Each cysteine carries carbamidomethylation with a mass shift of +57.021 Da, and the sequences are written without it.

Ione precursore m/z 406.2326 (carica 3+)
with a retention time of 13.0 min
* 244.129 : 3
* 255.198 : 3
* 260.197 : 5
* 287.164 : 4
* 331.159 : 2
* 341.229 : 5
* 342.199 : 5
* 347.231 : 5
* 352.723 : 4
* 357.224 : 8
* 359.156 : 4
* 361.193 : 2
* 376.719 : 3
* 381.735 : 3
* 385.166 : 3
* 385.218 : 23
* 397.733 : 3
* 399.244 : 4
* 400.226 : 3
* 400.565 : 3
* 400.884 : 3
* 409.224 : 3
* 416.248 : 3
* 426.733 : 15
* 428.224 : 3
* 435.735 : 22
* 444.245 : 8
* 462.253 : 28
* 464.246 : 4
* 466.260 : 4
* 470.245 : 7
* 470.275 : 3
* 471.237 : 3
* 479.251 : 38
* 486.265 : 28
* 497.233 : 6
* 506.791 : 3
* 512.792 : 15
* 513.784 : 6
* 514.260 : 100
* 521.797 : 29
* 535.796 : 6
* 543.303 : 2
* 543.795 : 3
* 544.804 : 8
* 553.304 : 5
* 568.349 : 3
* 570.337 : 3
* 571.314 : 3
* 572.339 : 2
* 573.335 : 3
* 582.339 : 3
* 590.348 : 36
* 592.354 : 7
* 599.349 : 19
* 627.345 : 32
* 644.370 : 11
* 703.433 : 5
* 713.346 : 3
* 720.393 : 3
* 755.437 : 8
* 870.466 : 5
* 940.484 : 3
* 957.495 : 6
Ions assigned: 244.129 internal KD | 260.197 y2 | 287.164 y5-NH3++ | 331.159 internal KDS | 347.231 y3 | 357.224 a3 | 385.218 b3 | 400.226 precursor-H2O+++ | 426.733 b7-H2O++ | 435.735 b7++ | 444.245 y4-H2O | 462.253 y4 | 470.245 b8-H2O++ | 479.251 b8++ | 486.265 a4 | 497.233 b4-NH3 | 514.260 b4 | 521.797 y9-H2O++ | 535.796 b9++ | 572.339 y5-H2O | 590.348 y5 | 599.349 a5 | 627.345 b5 | 703.433 y6 | 755.437 b6 | 870.466 b7 | 957.495 b8
Peptide matches:
1. RVEEIKDSIK	secure
Modified residues: none; Calculated mass: 1215.6823 Da; Explained intensity: 75%; Bonds covered: 7 of 9; Measured neutral mass: 1215.676 Da; Residues the ladder does not order: R1-E3

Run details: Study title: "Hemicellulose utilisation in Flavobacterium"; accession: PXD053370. The sample analysed here came from Flavobacterium sp. F52. The sample: strain: DSM2064 (UW101); material: whole cells; medium: minimal A medium with xyloglucan. The enzyme used for digestion was trypsin. The peptides were measured on Orbitrap Fusion.